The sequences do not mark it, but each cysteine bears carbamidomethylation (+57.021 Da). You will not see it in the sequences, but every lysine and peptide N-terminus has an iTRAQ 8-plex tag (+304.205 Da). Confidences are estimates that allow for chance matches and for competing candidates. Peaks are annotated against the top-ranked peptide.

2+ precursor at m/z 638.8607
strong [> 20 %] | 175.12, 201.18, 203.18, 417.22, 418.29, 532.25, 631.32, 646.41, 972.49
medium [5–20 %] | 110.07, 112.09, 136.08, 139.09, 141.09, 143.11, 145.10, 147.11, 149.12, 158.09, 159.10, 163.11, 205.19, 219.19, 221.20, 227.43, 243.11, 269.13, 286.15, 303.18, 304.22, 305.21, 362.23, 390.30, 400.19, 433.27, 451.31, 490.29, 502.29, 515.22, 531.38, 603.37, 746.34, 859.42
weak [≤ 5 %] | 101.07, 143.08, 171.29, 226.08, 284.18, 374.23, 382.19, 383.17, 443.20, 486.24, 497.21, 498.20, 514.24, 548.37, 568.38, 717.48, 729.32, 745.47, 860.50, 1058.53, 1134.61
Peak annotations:
  101.07 imm Q
  112.09 imm R-NH3
  158.09 y1-NH3
  175.12 y1
  243.11 internal NQ
  286.15 y2-NH3
  303.18 y2
  390.30 a1
  400.19 y3-NH3
  417.22 y3
  418.29 b1
  515.22 y4-NH3
  531.38 b2
  532.25 y4
  631.32 y5
  646.41 b3
  717.48 a4
  729.32 y6-NH3
  745.47 b4
  746.34 y6
  859.42 y7
  860.50 b5
Top candidate: LLDVN(+0.98)NQR
Reliability: 99%
PTMs: deamidation on N5
Molecular formula: C47[13C]7H93N16[15N]O18
Monoisotopic mass: 1275.7090 Da
Share of listed intensity explained: 55%
Bond coverage: 7 of 7
Protein match: Agrin (AGRN, A0A452DTQ8)
Position in protein: 1519-1526
Species: Capra hircus

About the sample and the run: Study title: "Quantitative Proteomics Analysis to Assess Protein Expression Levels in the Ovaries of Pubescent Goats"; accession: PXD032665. Sample organism: Capra hircus. Sample details: strain: Anhui white goat; material: ovary; itraq mix: prepubertal and pubertal ovaries. Digestion: trypsin. The spectra were recorded on Q Exactive HF.